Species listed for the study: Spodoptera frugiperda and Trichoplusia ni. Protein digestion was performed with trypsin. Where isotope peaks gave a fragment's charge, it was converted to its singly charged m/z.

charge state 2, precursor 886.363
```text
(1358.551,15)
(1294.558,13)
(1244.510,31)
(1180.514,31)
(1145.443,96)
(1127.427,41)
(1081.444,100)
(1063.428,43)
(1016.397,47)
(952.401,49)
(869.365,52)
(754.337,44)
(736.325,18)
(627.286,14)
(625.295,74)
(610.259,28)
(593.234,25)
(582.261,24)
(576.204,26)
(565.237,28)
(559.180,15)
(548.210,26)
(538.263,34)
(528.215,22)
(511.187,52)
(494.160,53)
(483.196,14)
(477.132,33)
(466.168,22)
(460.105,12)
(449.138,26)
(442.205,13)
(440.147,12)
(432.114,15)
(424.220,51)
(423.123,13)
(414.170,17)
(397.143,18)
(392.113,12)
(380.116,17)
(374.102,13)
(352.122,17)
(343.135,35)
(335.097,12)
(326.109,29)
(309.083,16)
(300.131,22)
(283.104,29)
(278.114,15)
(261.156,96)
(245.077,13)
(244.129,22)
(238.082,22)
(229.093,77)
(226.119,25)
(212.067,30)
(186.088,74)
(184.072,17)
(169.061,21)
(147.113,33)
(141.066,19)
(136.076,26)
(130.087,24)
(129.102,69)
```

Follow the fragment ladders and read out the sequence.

The precursor m/z of 886.363 at charge 2+ translates to a neutral mass of 1770.711 Da.

The y series is read from the C-terminus and starts from water plus a proton (19.018):
y1 147.113: +128.095 = K
y2 261.156: +114.043 = N
y3 424.220: +163.064 = Y
y4 538.263: +114.043 = N
y5 625.295: +87.032 = S
y6 754.337: +129.042 = E
y7 869.365: +115.028 = D
y8 1016.397: +147.032 = M(+15.99)
y9 1145.443: +129.046 = E
y10 1244.510: +99.067 = V
y11 1358.551: +114.041 = N
Delta mass, final y ion to intact peptide (MH+): 413.17 = a gap that this step does not resolve

b-ion series, N-terminus onward, starting at 1.007 (a proton):
b2 186.088: +185.081 = a mass that would fit A + N, or G + Q
b3 300.131: +114.043 = N
b4 414.170: +114.039 = N
b5 528.215: +114.045 = N
b6 627.286: +99.071 = V

Combined: [185.081]NNNVEM[Oxidation]DESNYNK. These steps give only the mass of each gap.

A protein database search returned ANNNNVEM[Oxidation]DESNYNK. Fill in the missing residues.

AN weighs 185.080, for the gap of 185.081.
The whole peptide comes to 1770.712 Da, against 1770.711 measured.

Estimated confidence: secure, 99%
Interpreted peaks:
* 129.102 = y1-H2O
* 130.087 = y1-NH3
* 136.076 = Y immonium
* 147.113 = y1
* 169.061 = b2-NH3
* 186.088 = b2
* 229.093 = int NN
* 244.129 = y2-NH3
* 245.077 = int DE
* 261.156 = y2
* 278.114 = int NY
* 283.104 = b3-NH3
* 300.131 = b3
* 343.135 = int NNN
* 374.102 = int EM[Oxidation]D-H2O
* 392.113 = int EM[Oxidation]D
* 397.143 = b4-NH3
* 414.170 = b4
* 424.220 = y3
* 442.205 = int NNNV
* 511.187 = b5-NH3
* 528.215 = b5
* 538.263 = y4
* 610.259 = b6-NH3
* 625.295 = y5
* 627.286 = b6
* 736.325 = y6-H2O
* 754.337 = y6
* 869.365 = y7
* 952.401 = y8-CH4SO
* 1016.397 = y8
* 1081.444 = y9-CH4SO
* 1127.427 = y9-H2O
* 1145.443 = y9
* 1180.514 = y10-CH4SO
* 1244.510 = y10
* 1294.558 = y11-CH4SO
* 1358.551 = y11